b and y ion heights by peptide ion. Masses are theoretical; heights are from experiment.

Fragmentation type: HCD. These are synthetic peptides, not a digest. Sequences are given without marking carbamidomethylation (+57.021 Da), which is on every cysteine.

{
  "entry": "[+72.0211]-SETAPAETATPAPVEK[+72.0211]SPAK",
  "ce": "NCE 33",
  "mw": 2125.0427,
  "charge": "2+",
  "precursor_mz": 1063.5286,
  "moz": [147.113,315.203,390.151,402.235,461.188,602.351,731.393,927.515,998.552,1095.604,1196.652,1267.689,1368.737,1665.869],
  "RelativeIntensity": [88,165,235,145,97,161,127,425,89,999,460,228,237,228],
  "annotation": ["y1","y3","b3","y4","b4","y5","y6","y8","y9","y10","y11","y12","y13","y16"]
}

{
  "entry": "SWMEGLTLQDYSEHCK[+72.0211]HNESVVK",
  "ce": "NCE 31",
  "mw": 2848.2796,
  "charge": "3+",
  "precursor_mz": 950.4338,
  "moz": [147.113,173.128,246.181,274.119,345.250,405.159,432.282,534.202,586.790,591.223,675.367,812.426,918.439,1012.542,1022.973,1046.498,1144.989,1158.550,1223.071,1411.620],
  "RelativeIntensity": [93,63,50,999,11,131,94,79,33,10,48,60,5,4,10,50,10,9,34,6],
  "annotation": ["y1","y3^2","y2","b2","y3","b3","y4","b4","y9^2","b5","y6","y7","b8","y8","y16^2","b9","b18^2","y19^2","y20^2","b12"]
}

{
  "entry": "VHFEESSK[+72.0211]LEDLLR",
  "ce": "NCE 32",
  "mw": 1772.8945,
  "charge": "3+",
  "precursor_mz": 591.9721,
  "moz": [175.119,237.135,288.203,323.182,379.724,384.203,401.287,479.782,513.246,516.314,565.280,631.335,642.288,645.357,687.315,729.320,758.441,769.391,816.352,1016.468,1045.589,1132.621],
  "RelativeIntensity": [681,234,131,17,82,225,282,55,100,575,13,5,203,878,39,174,999,37,144,260,33,15],
  "annotation": ["y1","b2","y2","y5^2","y6^2","b3","y3","y7^2","b4","y4","b9^2","y10^2","b5","y5","b11^2","b6","y6","y12^2","b7","b8","y8","y9"]
}

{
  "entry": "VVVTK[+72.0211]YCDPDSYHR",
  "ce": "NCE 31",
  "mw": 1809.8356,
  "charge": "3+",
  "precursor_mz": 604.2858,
  "moz": [156.593,175.119,199.144,238.124,281.640,298.213,300.192,312.178,387.680,399.260,445.194,461.739,475.241,562.273,599.376,606.741,677.300,706.799,762.440,774.353,856.391,889.380,922.470,1134.550],
  "RelativeIntensity": [6,270,999,13,61,89,29,207,298,40,36,48,102,305,21,5,128,38,12,914,1,280,14,2],
  "annotation": ["y2^2","y1","b2","y3^2","y4^2","b3","b5^2","y2","y6^2","b4","y7^2","b7^2","y3","y4","b5","y9^2","y5","y10^2","b6","y6","y13^2","y7","b7","b9"]
}

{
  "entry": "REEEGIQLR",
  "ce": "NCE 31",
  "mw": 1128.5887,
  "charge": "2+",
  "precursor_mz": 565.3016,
  "moz": [175.119,286.151,288.203,357.674,358.208,415.194,416.262,421.704,544.236,586.367,601.258,714.342,715.410,842.400,844.452,955.484,973.495],
  "RelativeIntensity": [999,93,54,43,4,136,31,18,153,204,114,200,182,262,150,173,210],
  "annotation": ["y1","b2","y2","b6^2","y6^2","b3","y3","b7^2","b4","y5","b5","b6","y6","b7","y7","b8","y8"]
}

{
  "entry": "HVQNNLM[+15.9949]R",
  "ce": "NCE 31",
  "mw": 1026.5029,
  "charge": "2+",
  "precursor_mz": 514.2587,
  "moz": [175.119,237.135,275.144,297.143,322.154,353.685,365.193,396.195,435.238,445.729,479.236,549.281,593.279,663.324,706.363,791.383,853.398,890.451],
  "RelativeIntensity": [162,999,4,25,20,1,19,6,4,18,15,30,49,116,34,606,16,285],
  "annotation": ["y1","b2","y4^2","b5^2","y2","b6^2","b3","y6^2","y3","y7^2","b4","y4","b5","y5","b6","y6","b7","y7"]
}

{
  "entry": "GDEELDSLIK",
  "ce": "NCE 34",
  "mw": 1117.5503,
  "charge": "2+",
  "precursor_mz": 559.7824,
  "moz": [147.113,173.056,260.197,302.098,344.716,373.281,431.141,460.313,544.225,575.340,688.424,746.284,817.467,946.509],
  "RelativeIntensity": [445,799,425,240,42,127,88,520,21,894,999,12,657,301],
  "annotation": ["y1","b2","y2","b3","y6^2","y3","b4","y4","b5","y5","y6","b7","y7","y8"]
}

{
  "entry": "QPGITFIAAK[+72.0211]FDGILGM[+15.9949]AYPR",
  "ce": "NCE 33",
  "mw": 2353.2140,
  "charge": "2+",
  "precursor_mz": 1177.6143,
  "moz": [175.119,226.119,272.172,283.140,435.235,506.272,823.413,993.519,1108.546,1255.614,1455.730,1526.767,1597.804,1710.888],
  "RelativeIntensity": [449,804,759,340,354,363,321,999,409,545,492,394,576,194],
  "annotation": ["y1","b2","y2","b3","y3","y4","y7","y9","y10","y11","y12","y13","y14","y15"]
}

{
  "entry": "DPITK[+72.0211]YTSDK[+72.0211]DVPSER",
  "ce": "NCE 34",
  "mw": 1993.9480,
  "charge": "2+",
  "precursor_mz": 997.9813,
  "moz": [175.119,213.087,326.171,488.246,587.315,790.398,902.458,1104.517,1205.564,1368.628,1568.744,1669.792],
  "RelativeIntensity": [999,221,361,752,429,206,313,358,416,622,214,271],
  "annotation": ["y1","b2","b3","y4","y5","b6","y7","y9","y10","y11","y12","y13"]
}

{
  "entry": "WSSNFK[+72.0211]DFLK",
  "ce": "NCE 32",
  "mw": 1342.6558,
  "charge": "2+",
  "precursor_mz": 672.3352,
  "moz": [147.113,260.197,274.119,361.151,407.265,435.242,475.194,522.292,579.295,622.262,722.408,869.477,983.520,1070.552,1157.584,1197.557],
  "RelativeIntensity": [999,305,322,8,457,224,16,618,31,57,604,284,395,602,951,33],
  "annotation": ["y1","y2","b2","b3","y3","y6^2","b4","y4","y9^2","b5","y5","y6","y7","y8","y9","b9"]
}

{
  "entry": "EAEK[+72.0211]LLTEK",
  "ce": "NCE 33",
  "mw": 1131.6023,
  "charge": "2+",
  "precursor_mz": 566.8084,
  "moz": [147.113,201.087,276.155,377.203,402.247,466.769,490.287,502.287,530.246,603.371,643.330,803.487,932.530,1003.567],
  "RelativeIntensity": [398,177,295,983,90,23,768,21,36,999,17,421,394,73],
  "annotation": ["y1","b2","y2","y3","y6^2","y7^2","y4","y8^2","b4","y5","b5","y6","y7","y8"]
}

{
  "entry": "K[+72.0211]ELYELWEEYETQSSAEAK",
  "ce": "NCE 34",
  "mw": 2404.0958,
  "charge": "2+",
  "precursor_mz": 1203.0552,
  "moz": [147.113,218.150,330.166,418.230,443.250,592.294,720.352,821.400,950.443,1242.548,1371.591,1557.670],
  "RelativeIntensity": [136,224,894,150,999,355,124,273,204,145,183,385],
  "annotation": ["y1","y2","b2","y4","b3","y6","y7","y8","y9","y11","y12","y13"]
}